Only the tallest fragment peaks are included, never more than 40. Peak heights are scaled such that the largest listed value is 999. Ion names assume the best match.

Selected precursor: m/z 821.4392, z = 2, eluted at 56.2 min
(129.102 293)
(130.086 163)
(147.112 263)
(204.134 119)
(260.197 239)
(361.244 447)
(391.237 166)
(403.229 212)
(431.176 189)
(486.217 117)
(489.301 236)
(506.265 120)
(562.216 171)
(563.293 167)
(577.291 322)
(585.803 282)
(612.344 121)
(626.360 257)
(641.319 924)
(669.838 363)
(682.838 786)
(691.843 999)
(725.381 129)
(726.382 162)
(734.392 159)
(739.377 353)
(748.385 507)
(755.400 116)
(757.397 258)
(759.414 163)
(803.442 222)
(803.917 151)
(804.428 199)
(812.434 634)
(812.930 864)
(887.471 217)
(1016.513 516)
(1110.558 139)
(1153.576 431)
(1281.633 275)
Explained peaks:
147.112  y1
260.197  y2
361.244  y3
489.301  y4
626.360  y5
755.400  y6
612.344  b5
759.414  b6
887.471  b7
1016.513  b8
1153.576  b9
577.291  b9++
1281.633  b10
641.319  b10++
691.843  b11++
748.385  b12++
129.102  y1-H2O
130.086  y1-NH3
682.838  b11-H2O++
739.377  b12-H2O++
812.434  precursor-H2O++
812.930  precursor-NH3++
Top candidate: LRENVFQEHQTLK
Assignment confidence: very high
Elemental formula: C72H116N22O22 | Theoretical neutral mass: 1640.8635 Da | Mass error: +0.2 ppm | Share of listed intensity explained: 73% | Cleavages seen: 8 of 12 | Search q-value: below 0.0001 | Precursor neutral mass: 1640.864 Da | Order not fixed by the main ion series: L1-V5

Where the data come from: The study covers Homo sapiens and Mus musculus. The protease here was trypsin. Acquisition was done on Q Exactive.